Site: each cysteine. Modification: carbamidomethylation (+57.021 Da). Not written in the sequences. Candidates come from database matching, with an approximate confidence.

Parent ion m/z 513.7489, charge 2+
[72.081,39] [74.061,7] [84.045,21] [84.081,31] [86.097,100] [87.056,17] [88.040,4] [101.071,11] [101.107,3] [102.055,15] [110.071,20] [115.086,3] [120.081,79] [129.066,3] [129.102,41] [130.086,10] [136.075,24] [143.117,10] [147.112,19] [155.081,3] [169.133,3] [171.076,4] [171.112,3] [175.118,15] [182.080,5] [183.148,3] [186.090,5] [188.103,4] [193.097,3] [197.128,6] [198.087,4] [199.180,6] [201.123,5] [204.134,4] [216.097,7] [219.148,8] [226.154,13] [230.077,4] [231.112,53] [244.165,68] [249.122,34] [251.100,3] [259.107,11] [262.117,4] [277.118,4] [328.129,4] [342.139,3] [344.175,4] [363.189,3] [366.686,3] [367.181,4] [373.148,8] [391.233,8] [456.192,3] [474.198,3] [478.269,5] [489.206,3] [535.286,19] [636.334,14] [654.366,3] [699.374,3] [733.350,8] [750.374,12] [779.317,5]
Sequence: EFNTGSFPK
How sure: 99%
Formula: C47H67N11O15
Mass error: +1.4 ppm
Backbone bonds with an ion: 7 of 8
Taxon: Phaeodactylum tricornutum
Assignments:
  74.061 immonium T
  84.045 immonium E-H2O
  84.081 immonium K-NH3
  87.056 immonium N
  101.107 immonium K
  102.055 a_1
  120.081 immonium F
  129.102 y_1-H2O
  130.086 y_1-NH3
  147.112 y_1
  226.154 y_2-H2O
  244.165 y_2
  249.122 a_2
  259.107 b_2-H2O
  277.118 b_2
  366.686 y_7-H2O^2
  367.181 y_7-NH3^2
  373.148 b_3-H2O
  391.233 y_3
  474.198 b_4-H2O
  478.269 y_4
  535.286 y_5
  636.334 y_6
  733.350 y_7-NH3
  750.374 y_7

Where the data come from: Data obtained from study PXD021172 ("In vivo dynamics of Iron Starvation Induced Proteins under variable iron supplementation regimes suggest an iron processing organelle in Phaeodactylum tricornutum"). Sample: Phaeodactylum tricornutum. The digest was prepared with trypsin. Mass spectrometer: Q Exactive Plus.